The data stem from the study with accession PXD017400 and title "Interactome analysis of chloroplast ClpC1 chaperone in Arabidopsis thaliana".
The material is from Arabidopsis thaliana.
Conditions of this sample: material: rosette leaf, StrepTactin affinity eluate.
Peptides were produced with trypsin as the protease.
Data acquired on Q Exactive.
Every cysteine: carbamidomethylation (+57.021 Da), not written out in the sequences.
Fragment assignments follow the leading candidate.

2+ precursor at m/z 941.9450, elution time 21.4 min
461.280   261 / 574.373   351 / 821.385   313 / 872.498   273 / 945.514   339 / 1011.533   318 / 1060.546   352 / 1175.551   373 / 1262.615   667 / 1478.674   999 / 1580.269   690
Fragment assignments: 461.280 (y4), 574.373 (y5), 945.514 (y8), 1060.546 (y9), 1175.551 (y10), 1262.615 (y11), 1478.674 (y13), 821.385 (y14(2+))
Interpretation: GLAYDTSDDQQDITRGK - 99%
Calculated monoisotopic mass: 1881.8704 Da | Mass error: +2.7 ppm | Share of listed intensity explained: 74% | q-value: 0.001 | Observed mass: 1881.875 Da | Order not shown by the fragments: G1-A3, D5-T6, Q10-D12, T14-K17